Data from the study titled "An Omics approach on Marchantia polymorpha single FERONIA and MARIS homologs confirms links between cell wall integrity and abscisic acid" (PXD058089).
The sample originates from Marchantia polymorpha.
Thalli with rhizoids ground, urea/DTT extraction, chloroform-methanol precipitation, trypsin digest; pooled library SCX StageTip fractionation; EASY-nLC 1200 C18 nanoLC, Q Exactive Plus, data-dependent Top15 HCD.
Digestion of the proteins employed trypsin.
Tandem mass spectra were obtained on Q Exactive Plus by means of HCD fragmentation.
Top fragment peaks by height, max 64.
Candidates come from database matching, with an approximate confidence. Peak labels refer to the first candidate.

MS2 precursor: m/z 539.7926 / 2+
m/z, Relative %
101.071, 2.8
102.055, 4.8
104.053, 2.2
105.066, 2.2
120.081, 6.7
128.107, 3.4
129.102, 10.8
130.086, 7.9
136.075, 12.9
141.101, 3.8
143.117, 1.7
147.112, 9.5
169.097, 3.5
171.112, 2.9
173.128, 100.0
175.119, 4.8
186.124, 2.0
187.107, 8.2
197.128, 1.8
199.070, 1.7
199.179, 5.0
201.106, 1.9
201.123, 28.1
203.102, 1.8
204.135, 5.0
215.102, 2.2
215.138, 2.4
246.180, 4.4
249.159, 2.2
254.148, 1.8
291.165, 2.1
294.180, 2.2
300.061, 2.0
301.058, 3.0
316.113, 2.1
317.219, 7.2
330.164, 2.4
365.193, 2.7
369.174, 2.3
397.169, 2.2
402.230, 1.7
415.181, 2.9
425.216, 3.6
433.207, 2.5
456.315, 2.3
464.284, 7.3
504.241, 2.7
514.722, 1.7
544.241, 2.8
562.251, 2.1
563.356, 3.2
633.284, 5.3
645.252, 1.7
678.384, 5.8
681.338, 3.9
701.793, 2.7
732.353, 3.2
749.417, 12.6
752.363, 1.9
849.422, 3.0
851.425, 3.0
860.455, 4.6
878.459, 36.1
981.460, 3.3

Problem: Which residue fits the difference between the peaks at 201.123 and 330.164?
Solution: The distance between the peaks is 129.041, which fits the residue mass of glutamate (E), 129.043.

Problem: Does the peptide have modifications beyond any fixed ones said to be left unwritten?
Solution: No modification to report.

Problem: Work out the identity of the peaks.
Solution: y1 (147.112), y2 (246.180), y3 (317.219), y4 (464.284), y5 (563.356), y6 (678.384), y7 (749.417), y8 (878.459), b2 (201.123), b3 (330.164), y1-H2O (129.102), y1-NH3 (130.086), y8-H2O (860.455), a2 (173.128), internal AV-CO (143.117), internal AV (171.112), internal DV-CO (187.107), internal DV (215.102), internal EAD (316.113), internal EADV (415.181), internal ADVF (433.207), Imm-E (102.055), Imm-F (120.081)

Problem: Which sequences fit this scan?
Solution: SIEADVFAVK
P(correct): 0.99
Other contenders: none found

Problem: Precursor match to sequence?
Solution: The m/z calculates to 539.7926, so the error is 0.0 ppm.

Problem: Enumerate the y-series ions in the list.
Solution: y1, y2, y3, y4, y5, y6, y7 and y8.

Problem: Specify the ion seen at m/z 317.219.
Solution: m/z 317.219 is labelled y3, which refers to the last 3 residues (AVK), charge 1+.